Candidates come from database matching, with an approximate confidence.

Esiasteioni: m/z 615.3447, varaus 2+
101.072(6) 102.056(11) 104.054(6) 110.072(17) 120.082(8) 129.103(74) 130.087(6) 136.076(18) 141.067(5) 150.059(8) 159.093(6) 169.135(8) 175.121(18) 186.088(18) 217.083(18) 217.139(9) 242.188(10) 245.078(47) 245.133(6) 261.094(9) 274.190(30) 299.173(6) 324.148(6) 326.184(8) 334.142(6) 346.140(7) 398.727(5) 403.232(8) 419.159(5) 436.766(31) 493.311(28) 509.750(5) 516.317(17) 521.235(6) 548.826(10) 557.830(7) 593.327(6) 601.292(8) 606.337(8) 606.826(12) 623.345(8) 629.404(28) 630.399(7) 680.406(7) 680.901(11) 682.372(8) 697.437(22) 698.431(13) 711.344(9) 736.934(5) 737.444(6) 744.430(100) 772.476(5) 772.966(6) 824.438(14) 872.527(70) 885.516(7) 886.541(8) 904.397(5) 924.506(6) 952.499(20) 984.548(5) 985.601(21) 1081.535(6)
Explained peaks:
mz,ion
245.078,b2
274.190,y2
493.311,y8 2+
629.404,y5
985.601,y8
175.121,y1
217.083,a2
516.317,y4
606.826,parent-NH3 2+
102.056,immonium E
548.826,y9-H2O 2+
601.292,b5
403.232,y3
606.337,parent-H2O 2+
886.541,y7
557.830,y9 2+
Possible peptides:
1. DEVKELLEVR (confidence 0.99)
Mods: none
Molecular formula: C53H92N14O19
Theoretical neutral mass: 1228.6663 Da
Mass error: +6.9 ppm
Share of listed intensity explained: 30%
Backbone bonds with an ion: 8 of 9
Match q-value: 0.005
Precursor neutral mass: 1228.675 Da
Order taken from the database: K4-E5

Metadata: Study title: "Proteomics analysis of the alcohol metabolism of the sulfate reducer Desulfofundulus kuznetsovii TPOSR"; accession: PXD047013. Taxon: Desulfofundulus sp. TPOSR. The proteins underwent trypsin digestion. Instrument: Orbitrap Exploris 480; fragmentation: HCD.